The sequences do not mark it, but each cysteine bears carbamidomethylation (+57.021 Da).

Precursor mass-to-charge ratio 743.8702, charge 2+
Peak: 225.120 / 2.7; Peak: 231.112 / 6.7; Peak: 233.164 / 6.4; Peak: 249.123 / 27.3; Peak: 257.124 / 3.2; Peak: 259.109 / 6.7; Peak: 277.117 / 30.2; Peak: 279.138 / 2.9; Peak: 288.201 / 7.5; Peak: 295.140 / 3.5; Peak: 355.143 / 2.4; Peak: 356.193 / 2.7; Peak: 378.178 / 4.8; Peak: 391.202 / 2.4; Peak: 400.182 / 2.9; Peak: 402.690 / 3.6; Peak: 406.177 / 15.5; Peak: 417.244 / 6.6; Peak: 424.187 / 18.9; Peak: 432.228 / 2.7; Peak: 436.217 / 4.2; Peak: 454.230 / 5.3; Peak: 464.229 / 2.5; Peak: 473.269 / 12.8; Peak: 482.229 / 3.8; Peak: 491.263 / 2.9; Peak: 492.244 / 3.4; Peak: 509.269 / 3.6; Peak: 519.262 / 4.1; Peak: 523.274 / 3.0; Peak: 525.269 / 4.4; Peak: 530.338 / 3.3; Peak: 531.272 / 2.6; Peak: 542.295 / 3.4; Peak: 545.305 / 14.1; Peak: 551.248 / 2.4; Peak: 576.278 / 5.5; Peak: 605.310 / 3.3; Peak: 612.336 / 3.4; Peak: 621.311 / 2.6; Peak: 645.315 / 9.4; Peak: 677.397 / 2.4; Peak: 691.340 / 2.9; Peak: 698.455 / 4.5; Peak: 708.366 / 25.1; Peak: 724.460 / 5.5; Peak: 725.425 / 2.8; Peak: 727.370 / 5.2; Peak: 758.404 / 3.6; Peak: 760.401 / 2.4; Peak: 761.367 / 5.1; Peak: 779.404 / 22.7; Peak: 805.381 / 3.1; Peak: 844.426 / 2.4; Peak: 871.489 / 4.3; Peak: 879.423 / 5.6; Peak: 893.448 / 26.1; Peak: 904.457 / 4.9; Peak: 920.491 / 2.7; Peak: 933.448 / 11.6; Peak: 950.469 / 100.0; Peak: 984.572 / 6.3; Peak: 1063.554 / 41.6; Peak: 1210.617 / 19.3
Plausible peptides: {"EFFLGNAYQELR": "99%"}
Formula: C69H99N17O20
Calculated mass: 1485.7252 Da
Bond coverage: 9 of 11
Residues the ladder does not order: E1-F2, L11-R12
Explained peaks:
Peak: 225.120 / 2.7 none; Peak: 231.112 / 6.7 none; Peak: 233.164 / 6.4 none; Peak: 249.123 / 27.3 a(2); Peak: 257.124 / 3.2 none; Peak: 259.109 / 6.7 b(2)-H2O; Peak: 277.117 / 30.2 b(2); Peak: 279.138 / 2.9 none; Peak: 288.201 / 7.5 y(2); Peak: 295.140 / 3.5 none; Peak: 355.143 / 2.4 none; Peak: 356.193 / 2.7 int LGNA; Peak: 378.178 / 4.8 none; Peak: 391.202 / 2.4 none; Peak: 400.182 / 2.9 none; Peak: 402.690 / 3.6 none; Peak: 406.177 / 15.5 b(3)-H2O; Peak: 417.244 / 6.6 y(3); Peak: 424.187 / 18.9 b(3); Peak: 432.228 / 2.7 none; Peak: 436.217 / 4.2 none; Peak: 454.230 / 5.3 none; Peak: 464.229 / 2.5 none; Peak: 473.269 / 12.8 none; Peak: 482.229 / 3.8 none; Peak: 491.263 / 2.9 none; Peak: 492.244 / 3.4 none; Peak: 509.269 / 3.6 none; Peak: 519.262 / 4.1 b(4)-H2O; Peak: 523.274 / 3.0 y(9)-H2O²⁺; Peak: 525.269 / 4.4 none; Peak: 530.338 / 3.3 none; Peak: 531.272 / 2.6 none; Peak: 542.295 / 3.4 none; Peak: 545.305 / 14.1 y(4); Peak: 551.248 / 2.4 none; Peak: 576.278 / 5.5 b(5)-H2O; Peak: 605.310 / 3.3 none; Peak: 612.336 / 3.4 none; Peak: 621.311 / 2.6 none; Peak: 645.315 / 9.4 none; Peak: 677.397 / 2.4 none; Peak: 691.340 / 2.9 y(5)-NH3; Peak: 698.455 / 4.5 none; Peak: 708.366 / 25.1 y(5); Peak: 724.460 / 5.5 none; Peak: 725.425 / 2.8 none; Peak: 727.370 / 5.2 none; Peak: 758.404 / 3.6 none; Peak: 760.401 / 2.4 none; Peak: 761.367 / 5.1 b(7)-H2O; Peak: 779.404 / 22.7 y(6); Peak: 805.381 / 3.1 none; Peak: 844.426 / 2.4 none; Peak: 871.489 / 4.3 none; Peak: 879.423 / 5.6 none; Peak: 893.448 / 26.1 y(7); Peak: 904.457 / 4.9 none; Peak: 920.491 / 2.7 none; Peak: 933.448 / 11.6 y(8)-NH3; Peak: 950.469 / 100.0 y(8); Peak: 984.572 / 6.3 none; Peak: 1063.554 / 41.6 y(9); Peak: 1210.617 / 19.3 y(10)

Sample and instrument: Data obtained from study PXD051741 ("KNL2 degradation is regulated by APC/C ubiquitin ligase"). The sample was obtained from Arabidopsis thaliana. Sample details: extract: IgG bead affinity purification, in-gel tryptic digest. Digestion: trypsin. Run on maXis.